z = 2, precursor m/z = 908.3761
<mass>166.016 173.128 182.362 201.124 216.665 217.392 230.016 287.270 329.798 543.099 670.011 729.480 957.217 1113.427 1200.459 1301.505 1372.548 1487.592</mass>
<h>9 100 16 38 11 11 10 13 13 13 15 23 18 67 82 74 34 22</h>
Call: TVENATSGETLEENGAGD + a sodium ion in place of a proton (+21.982 Da) (site open) (uncertain, 40%)
Neutral mass: 1814.738 Da
Matched peaks:
  1113.427 y11
  1200.459 y12
  1301.505 y13
  1372.548 y14
  201.124 b2
  173.128 a2

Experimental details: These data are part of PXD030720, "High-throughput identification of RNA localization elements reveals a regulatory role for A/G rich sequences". The analysed material came from Mus musculus. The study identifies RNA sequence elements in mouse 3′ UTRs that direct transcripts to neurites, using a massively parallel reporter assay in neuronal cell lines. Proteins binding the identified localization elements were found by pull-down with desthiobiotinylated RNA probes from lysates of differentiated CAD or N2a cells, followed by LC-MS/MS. The sample: material: RNA pull-down eluate from differentiated neuronal cell lysate; extract: desthiobiotinylated RNA affinity purification. Protease used: trypsin. Instrument of acquisition: Q Exactive HF. Peaks come from MaxQuant's processed lists, in which most multiply charged fragments are given as 1+.